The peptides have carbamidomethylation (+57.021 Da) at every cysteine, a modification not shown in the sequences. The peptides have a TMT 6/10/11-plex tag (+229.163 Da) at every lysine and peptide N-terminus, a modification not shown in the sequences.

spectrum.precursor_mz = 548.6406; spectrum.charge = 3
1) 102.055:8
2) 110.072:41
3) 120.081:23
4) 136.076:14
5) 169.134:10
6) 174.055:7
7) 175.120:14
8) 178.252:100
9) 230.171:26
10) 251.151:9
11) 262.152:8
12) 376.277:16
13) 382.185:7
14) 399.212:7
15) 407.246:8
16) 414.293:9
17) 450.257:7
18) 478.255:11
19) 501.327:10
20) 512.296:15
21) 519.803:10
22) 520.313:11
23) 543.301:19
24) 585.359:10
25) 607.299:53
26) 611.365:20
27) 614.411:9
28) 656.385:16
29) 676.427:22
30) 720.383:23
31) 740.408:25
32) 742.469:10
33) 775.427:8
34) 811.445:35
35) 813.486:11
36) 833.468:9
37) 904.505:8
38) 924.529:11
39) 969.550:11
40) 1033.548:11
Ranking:
1) TM[Oxidation]ELLAEVIHSR - 99%
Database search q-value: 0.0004 | From protein: Histidine biosynthesis bifunctional protein HisIE (hisI, B8FP25) | Protein's organism: Desulfitobacterium hafniense
Peak identities: 102.055: E immonium, 110.072: H immonium, 175.120: y1, 230.171: cleaved tag, 251.151: int(IH), 262.152: y2, 382.185: y3-NH3, 399.212: y3, 450.257: a2, 478.255: b2, 512.296: y4, 543.301: b3-CH4SO, 607.299: b3, 611.365: y5, 656.385: b4-CH4SO, 720.383: b4, 740.408: y6, 811.445: y7, 833.468: b5, 904.505: b6, 924.529: y8, 969.550: b7-CH4SO, 1033.548: b7

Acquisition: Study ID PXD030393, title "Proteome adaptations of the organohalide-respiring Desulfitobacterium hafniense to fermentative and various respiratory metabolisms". The biological source of the sample is Desulfitobacterium hafniense DCB-2. Conditions of this sample: strain: DCB-2; material: cells; extract: OFF-Gel peptide fraction; fraction: 04. The digesting enzyme was trypsin. Acquisition: HCD on Orbitrap Fusion Lumos.